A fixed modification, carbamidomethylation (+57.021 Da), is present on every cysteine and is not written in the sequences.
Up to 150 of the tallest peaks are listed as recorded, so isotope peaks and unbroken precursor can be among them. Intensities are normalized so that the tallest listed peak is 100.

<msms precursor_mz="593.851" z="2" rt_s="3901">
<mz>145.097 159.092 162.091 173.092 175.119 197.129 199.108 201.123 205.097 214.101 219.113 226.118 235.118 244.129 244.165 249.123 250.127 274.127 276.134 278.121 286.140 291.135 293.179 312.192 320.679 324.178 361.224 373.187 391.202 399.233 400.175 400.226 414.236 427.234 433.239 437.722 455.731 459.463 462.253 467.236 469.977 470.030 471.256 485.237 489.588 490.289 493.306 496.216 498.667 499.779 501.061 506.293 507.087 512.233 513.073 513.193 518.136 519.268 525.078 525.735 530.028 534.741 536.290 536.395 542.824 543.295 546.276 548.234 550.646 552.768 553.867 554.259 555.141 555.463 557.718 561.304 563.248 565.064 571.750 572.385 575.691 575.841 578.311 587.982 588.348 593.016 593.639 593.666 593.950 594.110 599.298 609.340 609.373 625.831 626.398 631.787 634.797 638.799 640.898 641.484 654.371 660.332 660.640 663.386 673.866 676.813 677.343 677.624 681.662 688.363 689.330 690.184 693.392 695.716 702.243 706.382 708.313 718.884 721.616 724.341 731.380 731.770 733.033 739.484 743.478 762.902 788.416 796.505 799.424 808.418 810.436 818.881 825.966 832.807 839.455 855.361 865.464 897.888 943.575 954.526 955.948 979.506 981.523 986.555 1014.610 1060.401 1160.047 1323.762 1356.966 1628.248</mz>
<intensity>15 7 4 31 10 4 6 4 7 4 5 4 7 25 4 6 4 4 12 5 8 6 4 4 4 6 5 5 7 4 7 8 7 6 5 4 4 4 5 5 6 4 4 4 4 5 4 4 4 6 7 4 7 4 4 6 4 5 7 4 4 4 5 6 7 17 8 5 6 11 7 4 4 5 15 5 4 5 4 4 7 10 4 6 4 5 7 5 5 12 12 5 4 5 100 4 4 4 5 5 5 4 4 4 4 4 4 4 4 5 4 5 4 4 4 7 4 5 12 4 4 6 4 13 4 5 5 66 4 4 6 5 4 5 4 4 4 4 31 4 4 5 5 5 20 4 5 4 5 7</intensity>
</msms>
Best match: TAAFGLPILQR (near certain)
PTMs: none | Molecular formula: C55H91N15O14 | Calculated mass: 1185.6870 Da | Explained intensity: 36% | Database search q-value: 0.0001 | Source protein: DEAD/DEAH box helicase family protein (TGME49_279330, A0A125YT38) | Residues: 102-112 | Organism: Toxoplasma gondii
Fragment annotation: a2 at 145.097; b2 at 173.092; y1 at 175.119; int(FG) at 205.097; int(AF) at 219.113; b3-H2O at 226.118; b3 at 244.129; int(AFG) at 276.134; b4-H2O at 373.187; b4 at 391.202; y3-NH3 at 399.233; b6-H2O at 543.295; b6 at 561.304; y5-NH3 at 609.373; y5 at 626.398; y6 at 739.484; y7 at 796.505; y8 at 943.575; y9 at 1014.610

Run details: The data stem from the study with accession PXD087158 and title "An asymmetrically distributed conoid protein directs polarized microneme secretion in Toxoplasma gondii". The sample material stems from Toxoplasma gondii ME49. Sample conditions: extract: streptavidin enrichment of biotinylated proteins, in-gel tryptic digest. The sample was digested using trypsin.